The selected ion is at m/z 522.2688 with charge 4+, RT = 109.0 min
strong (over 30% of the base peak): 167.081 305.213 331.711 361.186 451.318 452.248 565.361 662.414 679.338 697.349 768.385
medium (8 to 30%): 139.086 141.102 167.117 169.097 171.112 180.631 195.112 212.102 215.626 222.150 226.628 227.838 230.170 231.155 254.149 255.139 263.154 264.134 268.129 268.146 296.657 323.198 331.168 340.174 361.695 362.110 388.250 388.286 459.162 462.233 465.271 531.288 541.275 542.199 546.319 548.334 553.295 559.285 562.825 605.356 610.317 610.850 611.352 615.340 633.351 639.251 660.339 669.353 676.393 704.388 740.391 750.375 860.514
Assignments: y1 at 451.318, y2 at 565.361, y3 at 662.414, y3++ at 331.711, y5 at 860.514, b1 at 452.248, b2 at 553.295, b3 at 610.317, b4 at 697.349, b5 at 768.385, y2-NH3 at 548.334, y3-NH3++ at 323.198, y6-H3PO4++ at 465.271, y9-H3PO4++ at 610.850, b3-CH4SO at 546.319, b4-CH4SO at 633.351, b4-H2O at 679.338, b5-CH4SO at 704.388, b5-H2O at 750.375, a4 at 669.353, a5 at 740.391, AP-CO internal at 141.102, PP-CO internal at 167.117, AP internal at 169.097, PP internal at 195.112, PN internal at 212.102, PPS(+79.97) internal at 362.110, PPPS(+79.97) internal at 459.162, tag ion at 305.213
Top candidate: (+304.21)-M(+15.99)TGSAPPPS(+79.97)PTPNK(+304.21) - high
PTMs: a TMTpro tag on the N-terminus, oxidation on M1, phosphorylation on S9 and a TMTpro tag on K14 | Formula: C75[13C]14H147N18[15N]4O30PS | Calculated monoisotopic mass: 2085.0463 Da | Explained intensity: 61% | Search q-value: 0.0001 | Observed mass: 2085.046 Da

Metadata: The sample is from Homo sapiens. Proteolytic enzyme: trypsin. Which fragmentation method? HCD.